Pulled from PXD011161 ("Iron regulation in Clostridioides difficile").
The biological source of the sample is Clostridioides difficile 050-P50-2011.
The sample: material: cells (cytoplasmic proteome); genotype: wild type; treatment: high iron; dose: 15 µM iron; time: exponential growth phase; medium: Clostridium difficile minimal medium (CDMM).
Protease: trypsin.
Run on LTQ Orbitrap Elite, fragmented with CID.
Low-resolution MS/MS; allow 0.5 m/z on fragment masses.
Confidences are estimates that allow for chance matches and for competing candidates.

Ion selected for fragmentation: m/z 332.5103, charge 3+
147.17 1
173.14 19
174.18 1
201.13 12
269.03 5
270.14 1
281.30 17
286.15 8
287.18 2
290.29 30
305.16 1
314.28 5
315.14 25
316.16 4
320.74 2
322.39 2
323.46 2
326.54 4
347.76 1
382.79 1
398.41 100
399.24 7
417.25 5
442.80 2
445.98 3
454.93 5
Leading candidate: SLTDEKFR
How sure: very strong
Other candidates: none
Calculated monoisotopic mass: 994.5084 Da | Share of listed intensity explained: 71% | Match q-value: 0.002 | Neutral mass: 994.509 Da
Explained peaks: a2 = 173.14 | b2 = 201.13 | y4-H2O²⁺ = 281.30 | y4²⁺ = 290.29 | y6²⁺ = 398.41 | b4 = 417.25 | y7²⁺ = 454.93